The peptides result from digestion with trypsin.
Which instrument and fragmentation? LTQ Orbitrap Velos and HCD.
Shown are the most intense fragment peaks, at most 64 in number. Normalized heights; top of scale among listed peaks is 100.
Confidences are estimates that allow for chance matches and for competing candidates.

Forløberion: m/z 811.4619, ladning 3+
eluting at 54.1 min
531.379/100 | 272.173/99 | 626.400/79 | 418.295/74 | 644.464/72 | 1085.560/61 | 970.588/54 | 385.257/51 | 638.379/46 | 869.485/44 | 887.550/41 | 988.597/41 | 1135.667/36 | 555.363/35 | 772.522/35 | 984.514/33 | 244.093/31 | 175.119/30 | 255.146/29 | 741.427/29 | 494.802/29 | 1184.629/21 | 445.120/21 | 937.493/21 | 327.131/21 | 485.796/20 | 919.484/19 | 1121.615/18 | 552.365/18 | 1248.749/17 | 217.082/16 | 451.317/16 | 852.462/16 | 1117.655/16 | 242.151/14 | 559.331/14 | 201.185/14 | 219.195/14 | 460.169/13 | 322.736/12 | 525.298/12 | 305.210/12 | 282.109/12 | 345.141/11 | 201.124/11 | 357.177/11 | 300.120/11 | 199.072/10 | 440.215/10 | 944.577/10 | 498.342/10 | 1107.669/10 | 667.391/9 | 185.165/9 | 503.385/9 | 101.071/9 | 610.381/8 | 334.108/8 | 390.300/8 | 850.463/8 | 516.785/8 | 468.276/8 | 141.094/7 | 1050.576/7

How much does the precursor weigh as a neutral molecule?
Multiplying (m/z − 1.00728) by 3 gives a neutral mass of 2431.364 Da.

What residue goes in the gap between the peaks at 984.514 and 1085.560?
Peak-to-peak difference 101.046; matches threonine (T), residue mass 101.048.

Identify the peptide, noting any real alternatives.
- [+304.2054]-LLLQDTFLVTDQDAGLLPR (confidence 99%)

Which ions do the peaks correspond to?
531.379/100 [b2] | 272.173/99 [y2] | 626.400/79 [y6] | 418.295/74 [b1] | 644.464/72 [b3] | 1085.560/61 [y10] | 970.588/54 [b6-H2O] | 385.257/51 [y3] | 638.379/46 [none] | 869.485/44 [y8] | 887.550/41 [b5] | 988.597/41 [b6] | 1135.667/36 [b7] | 555.363/35 [y5] | 772.522/35 [b4] | 984.514/33 [y9] | 244.093/31 [QD internal] | 175.119/30 [y1] | 255.146/29 [y2-NH3] | 741.427/29 [y7] | 494.802/29 [none] | 1184.629/21 [y11] | 445.120/21 [none] | 937.493/21 [none] | 327.131/21 [QDT-H2O internal] | 485.796/20 [none] | 919.484/19 [none] | 1121.615/18 [none] | 552.365/18 [none] | 1248.749/17 [b8] | 217.082/16 [DT internal] | 451.317/16 [none] | 852.462/16 [y8-NH3] | 1117.655/16 [b7-H2O] | 242.151/14 [LQ internal] | 559.331/14 [none] | 201.185/14 [none] | 219.195/14 [none] | 460.169/13 [TDQD internal] | 322.736/12 [none] | 525.298/12 [none] | 305.210/12 [cleaved tag] | 282.109/12 [none] | 345.141/11 [QDT internal] | 201.124/11 [VT internal] | 357.177/11 [LQD internal] | 300.120/11 [none] | 199.072/10 [DT-H2O internal] | 440.215/10 [none] | 944.577/10 [none] | 498.342/10 [y4] | 1107.669/10 [a7] | 667.391/9 [none] | 185.165/9 [none] | 503.385/9 [a2] | 101.071/9 [imm(Q)] | 610.381/8 [none] | 334.108/8 [none] | 390.300/8 [a1] | 850.463/8 [none] | 516.785/8 [none] | 468.276/8 [none] | 141.094/7 [none] | 1050.576/7 [none]

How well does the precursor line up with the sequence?
Compared with the calculated m/z (811.4616), the error amounts to +0.4 ppm.

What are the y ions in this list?
y1, y2, y3, y4, y5, y6, y7, y8, y9, y10 and y11.